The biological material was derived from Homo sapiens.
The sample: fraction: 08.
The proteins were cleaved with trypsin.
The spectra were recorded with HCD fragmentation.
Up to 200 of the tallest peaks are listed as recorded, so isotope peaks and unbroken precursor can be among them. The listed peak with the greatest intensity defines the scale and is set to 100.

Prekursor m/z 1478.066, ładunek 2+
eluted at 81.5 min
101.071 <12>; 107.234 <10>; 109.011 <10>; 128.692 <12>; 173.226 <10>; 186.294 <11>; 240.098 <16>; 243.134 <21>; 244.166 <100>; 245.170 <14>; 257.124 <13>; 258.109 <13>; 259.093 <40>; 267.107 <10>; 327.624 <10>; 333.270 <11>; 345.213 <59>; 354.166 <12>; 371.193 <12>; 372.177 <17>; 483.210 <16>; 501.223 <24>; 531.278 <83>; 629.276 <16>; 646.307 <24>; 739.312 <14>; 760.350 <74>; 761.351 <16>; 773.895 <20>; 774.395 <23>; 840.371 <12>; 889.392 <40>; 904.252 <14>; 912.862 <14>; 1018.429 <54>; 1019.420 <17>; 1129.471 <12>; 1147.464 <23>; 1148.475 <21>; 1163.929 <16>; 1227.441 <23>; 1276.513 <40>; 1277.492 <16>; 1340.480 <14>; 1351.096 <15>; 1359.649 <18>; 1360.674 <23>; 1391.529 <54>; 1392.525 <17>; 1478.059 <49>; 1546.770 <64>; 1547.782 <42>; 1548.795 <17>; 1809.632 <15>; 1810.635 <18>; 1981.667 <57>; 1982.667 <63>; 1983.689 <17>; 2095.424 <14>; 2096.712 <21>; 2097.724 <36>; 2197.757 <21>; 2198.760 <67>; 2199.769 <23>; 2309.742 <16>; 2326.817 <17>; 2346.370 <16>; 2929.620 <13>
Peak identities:
244.166 → y2 +PK
345.213 → y3 +T
531.278 → y5 +GE
646.307 → y6 +D
760.350 → y7 +N
889.392 → y8 +E
1018.429 → y9 +E
1147.464 → y10 +E
1276.513 → y11 +E
1391.529 → y12 +D
1809.632 → y15 +C(cam)EE
2096.712 → y18 +DGD
2197.757 → y19 +T
1227.441 → y21^2 +QQ
259.093 → b2 +EE
372.177 → b3 +L
501.223 → b4 +E
629.276 → b5 +Q
1129.471 → y10-H2O
354.166 → b3-H2O
483.210 → b4-H2O
739.312 → b6-H2O
840.371 → b7-H2O
240.098 → internal EQ-H2O
243.134 → internal EL
257.124 → internal QQ
258.109 → internal EQ
371.193 → internal LEQ
101.071 → imm(Q)
245.170 → y2 M+1
761.351 → y7 M+1
1148.475 → y10 M+1
1392.525 → y12 M+1
1810.635 → y15 M+1
2097.724 → y18 M+1
2198.760 → y19 M+1
2199.769 → y19 M+2
Best match: EELEQQTDGDC(cam)EEDEEEENDGETPK isolated at M+1
Conf.: 90%
Mods: carbamidomethylation on C11 | Elemental formula: C114H172N30O60S | Explained intensity: 62% | Bonds covered: 17 of 24 | Order not shown by the fragments: D8-D10, C11-E13, G21-E22, P24-K25